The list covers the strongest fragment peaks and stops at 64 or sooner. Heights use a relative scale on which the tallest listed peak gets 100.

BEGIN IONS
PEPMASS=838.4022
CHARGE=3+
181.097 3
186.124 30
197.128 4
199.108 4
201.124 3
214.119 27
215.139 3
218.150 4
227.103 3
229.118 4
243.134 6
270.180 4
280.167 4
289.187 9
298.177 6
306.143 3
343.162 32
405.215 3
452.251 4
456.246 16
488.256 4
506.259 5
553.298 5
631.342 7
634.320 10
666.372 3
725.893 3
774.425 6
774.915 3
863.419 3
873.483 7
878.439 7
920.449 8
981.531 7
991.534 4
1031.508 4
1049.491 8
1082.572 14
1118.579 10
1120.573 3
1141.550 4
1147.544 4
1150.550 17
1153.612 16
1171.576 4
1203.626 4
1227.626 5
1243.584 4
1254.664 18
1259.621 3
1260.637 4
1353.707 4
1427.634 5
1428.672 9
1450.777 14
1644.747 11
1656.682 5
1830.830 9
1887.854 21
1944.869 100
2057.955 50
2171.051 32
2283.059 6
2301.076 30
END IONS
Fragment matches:
186.124	a2
201.124	y2-NH3
214.119	b2
215.139	EL-CO internal
218.150	y2
229.118	VE internal
243.134	EL internal
289.187	y3
343.162	b3
456.246	b4
631.342	y6
1031.508	y9
1141.550	y21-H2O(2+)
1150.550	y21(2+)
1243.584	y11
1428.672	y13
1644.747	y15
1830.830	y16
1887.854	y17
1944.869	y18
2057.955	y19
2171.051	y20
2283.059	y21-NH3
Leading candidate: NVELLGGWTDANPDREDVQDAAK
Estimated probability: 0.99
Chemical formula: C106H165N31O40
Monoisotopic mass: 2512.1830 Da
Explained intensity: 61%
Bonds covered: 13 of 22
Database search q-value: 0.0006
Species: Danio rerio
Order taken from the database: N1-V2, T9-D10, A11-N12, P13-D14, R15-D17, V18-D20, A22-K23

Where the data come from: The origin of the sample is Danio rerio. Sample details: material: regenerating mandible tissue. Protein digestion was performed with trypsin. The instrument was Q Exactive HF. Processing: isotope clusters collapsed and converted to charge 1; other peaks left as measured.